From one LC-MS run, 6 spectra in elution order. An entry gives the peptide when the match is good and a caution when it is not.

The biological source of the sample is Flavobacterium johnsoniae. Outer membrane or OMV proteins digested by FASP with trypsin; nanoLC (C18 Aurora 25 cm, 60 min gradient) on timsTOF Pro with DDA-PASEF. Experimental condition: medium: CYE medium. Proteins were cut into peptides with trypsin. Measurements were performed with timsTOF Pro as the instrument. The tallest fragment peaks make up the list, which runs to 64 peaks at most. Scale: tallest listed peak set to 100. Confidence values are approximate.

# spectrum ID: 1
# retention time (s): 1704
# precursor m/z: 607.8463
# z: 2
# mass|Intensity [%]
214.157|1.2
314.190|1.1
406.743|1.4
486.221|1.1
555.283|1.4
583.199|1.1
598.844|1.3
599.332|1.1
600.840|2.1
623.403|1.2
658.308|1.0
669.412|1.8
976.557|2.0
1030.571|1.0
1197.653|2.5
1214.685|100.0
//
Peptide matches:
1. ALSEQEIIRR	toss-up
What each peak is:
* 1214.685 = precursor
* 669.412 = y5-NH3
* 598.844 = precursor-H2O(2+)
* 599.332 = precursor-NH3(2+)
* 314.190 = y2-NH3
* 658.308 = b6
* 1030.571 = y8

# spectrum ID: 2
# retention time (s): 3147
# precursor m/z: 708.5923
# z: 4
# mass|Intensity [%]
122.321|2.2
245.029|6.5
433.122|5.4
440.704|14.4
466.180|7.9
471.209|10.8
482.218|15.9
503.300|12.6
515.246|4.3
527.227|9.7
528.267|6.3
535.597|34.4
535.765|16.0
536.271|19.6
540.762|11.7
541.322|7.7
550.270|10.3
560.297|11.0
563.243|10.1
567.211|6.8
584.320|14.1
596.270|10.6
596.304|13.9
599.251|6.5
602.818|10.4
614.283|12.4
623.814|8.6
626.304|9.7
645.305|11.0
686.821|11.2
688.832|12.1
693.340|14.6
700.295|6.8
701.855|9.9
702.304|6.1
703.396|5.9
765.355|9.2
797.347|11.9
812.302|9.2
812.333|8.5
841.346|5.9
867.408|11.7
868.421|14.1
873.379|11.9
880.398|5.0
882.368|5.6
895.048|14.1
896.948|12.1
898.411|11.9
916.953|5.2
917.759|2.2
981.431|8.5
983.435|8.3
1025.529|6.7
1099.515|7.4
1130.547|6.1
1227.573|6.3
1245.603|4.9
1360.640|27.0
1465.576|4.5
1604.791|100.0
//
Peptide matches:
1. AETHNFPTTVEPFNGAATGSGGEIRDR	very likely
What each peak is:
* 1604.791 = y16
* 535.597 = y16(3+)
* 1360.640 = y14
* 440.704 = b8-H2O(2+)
* 614.283 = b11(2+)
* 797.347 = b7
* 898.411 = b8
* 540.762 = b10-H2O(2+)
* 867.408 = y17(2+)
* 645.305 = y19(3+)
* 623.814 = y13(2+)
* 981.431 = b9-H2O
* 541.322 = y4-H2O
* 700.295 = b6
* 528.267 = internal-PTTVE
* 1227.573 = b11
* 916.953 = y18(2+)
* 880.398 = b8-H2O

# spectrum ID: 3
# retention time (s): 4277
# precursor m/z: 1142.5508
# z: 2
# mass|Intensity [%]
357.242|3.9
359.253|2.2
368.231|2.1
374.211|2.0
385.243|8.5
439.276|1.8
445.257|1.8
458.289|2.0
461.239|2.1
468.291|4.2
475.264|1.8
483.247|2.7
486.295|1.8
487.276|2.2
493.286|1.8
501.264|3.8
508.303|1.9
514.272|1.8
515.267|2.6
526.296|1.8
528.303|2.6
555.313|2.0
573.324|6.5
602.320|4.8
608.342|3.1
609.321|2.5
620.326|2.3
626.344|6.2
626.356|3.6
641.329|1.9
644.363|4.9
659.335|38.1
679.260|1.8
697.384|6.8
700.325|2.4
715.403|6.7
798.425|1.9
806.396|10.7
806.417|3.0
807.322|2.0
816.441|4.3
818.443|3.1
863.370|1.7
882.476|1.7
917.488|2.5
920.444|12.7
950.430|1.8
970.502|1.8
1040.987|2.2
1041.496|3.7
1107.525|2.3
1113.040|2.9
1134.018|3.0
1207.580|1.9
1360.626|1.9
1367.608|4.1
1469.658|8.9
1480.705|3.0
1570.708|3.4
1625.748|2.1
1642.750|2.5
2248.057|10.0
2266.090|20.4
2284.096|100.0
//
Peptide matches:
1. GITITSAATTC[Carbamidomethyl]TWNFPTEQGK	near certain
What each peak is:
* 2284.096 = precursor
* 659.335 = y6
* 920.444 = y8
* 806.396 = y7
* 385.243 = b4
* 697.384 = b8-H2O
* 715.403 = b8
* 573.324 = b6
* 644.363 = b7
* 816.441 = b9
* 1367.608 = y11
* 626.356 = b7-H2O
* 1134.018 = precursor-NH3(2+)
* 917.488 = b10
* 1625.748 = b15
* 461.239 = y4
* 555.313 = b6-H2O
* 798.425 = b9-H2O
* 1207.580 = y10
* 641.329 = y6-H2O
* 486.295 = b5
* 950.430 = y17(2+)

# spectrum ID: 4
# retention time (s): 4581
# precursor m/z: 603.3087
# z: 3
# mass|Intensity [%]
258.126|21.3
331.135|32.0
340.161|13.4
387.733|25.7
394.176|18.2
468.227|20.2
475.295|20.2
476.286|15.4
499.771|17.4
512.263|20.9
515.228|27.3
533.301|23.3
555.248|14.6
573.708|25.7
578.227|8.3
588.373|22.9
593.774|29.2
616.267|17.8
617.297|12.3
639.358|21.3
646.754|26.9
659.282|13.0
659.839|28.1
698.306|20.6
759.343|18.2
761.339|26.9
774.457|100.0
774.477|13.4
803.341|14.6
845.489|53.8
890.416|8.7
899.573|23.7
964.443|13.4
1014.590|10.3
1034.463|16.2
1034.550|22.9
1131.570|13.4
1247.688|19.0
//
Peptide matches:
1. AGATQFGSGWAWLTVQK	very likely
What each peak is:
* 774.457 = y6
* 845.489 = y7
* 387.733 = y6(2+)
* 588.373 = y5
* 475.295 = y4
* 759.343 = b9-H2O
* 616.267 = b7-NH3
* 1034.463 = b11

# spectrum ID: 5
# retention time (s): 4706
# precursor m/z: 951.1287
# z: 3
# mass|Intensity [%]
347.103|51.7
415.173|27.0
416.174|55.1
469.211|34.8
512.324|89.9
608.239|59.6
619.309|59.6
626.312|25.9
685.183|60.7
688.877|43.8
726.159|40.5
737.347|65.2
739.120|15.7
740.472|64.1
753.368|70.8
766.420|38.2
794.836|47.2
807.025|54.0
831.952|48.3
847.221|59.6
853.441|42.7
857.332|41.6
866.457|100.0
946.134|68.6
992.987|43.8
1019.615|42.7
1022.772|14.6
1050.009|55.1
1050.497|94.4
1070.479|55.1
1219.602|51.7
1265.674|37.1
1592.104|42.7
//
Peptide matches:
1. NNWPLQIQVGLIGSC[Carbamidomethyl]TNSSYEDISR	very likely
What each peak is:
* 866.457 = b7
* 753.368 = b6
* 619.309 = y5
* 1050.009 = y19(2+)
* 1070.479 = y9
* 415.173 = b3

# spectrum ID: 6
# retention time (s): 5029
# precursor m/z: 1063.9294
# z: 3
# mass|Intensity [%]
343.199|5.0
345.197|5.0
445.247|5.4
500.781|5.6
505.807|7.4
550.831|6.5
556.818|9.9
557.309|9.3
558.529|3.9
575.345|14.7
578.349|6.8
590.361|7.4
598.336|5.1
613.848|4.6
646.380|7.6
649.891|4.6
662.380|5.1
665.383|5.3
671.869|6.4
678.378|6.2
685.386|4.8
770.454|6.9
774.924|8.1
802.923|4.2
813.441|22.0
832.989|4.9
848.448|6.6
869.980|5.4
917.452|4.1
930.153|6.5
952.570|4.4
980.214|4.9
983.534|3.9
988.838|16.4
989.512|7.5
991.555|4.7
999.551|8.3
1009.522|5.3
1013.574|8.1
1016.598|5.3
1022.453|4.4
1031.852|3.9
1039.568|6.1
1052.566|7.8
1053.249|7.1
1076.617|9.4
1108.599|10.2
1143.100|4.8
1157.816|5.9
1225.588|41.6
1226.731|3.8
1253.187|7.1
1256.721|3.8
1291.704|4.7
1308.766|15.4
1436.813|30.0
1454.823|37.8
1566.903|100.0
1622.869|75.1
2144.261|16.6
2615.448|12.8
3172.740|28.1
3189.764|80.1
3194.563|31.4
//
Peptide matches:
1. ISQLDKNTLVITQIPFSTNTSSLIDSILK	very likely
What each peak is:
* 3189.764 = precursor
* 1622.869 = y15
* 1454.823 = b13
* 1436.813 = b13-H2O
* 1308.766 = b12-H2O
* 575.345 = y5
* 2615.448 = b24
* 556.818 = b10(2+)
* 1076.617 = y10
* 1013.574 = b9
* 1253.187 = y23(2+)
* 1039.568 = y19(2+)
* 445.247 = internal-IPFS
* 343.199 = b6(2+)
* 832.989 = b15(2+)
* 685.386 = b6
* 1143.100 = b21-NH3(2+)
* 991.555 = b18-H2O(2+)
* 1291.704 = y12
* 802.923 = y15-H2O(2+)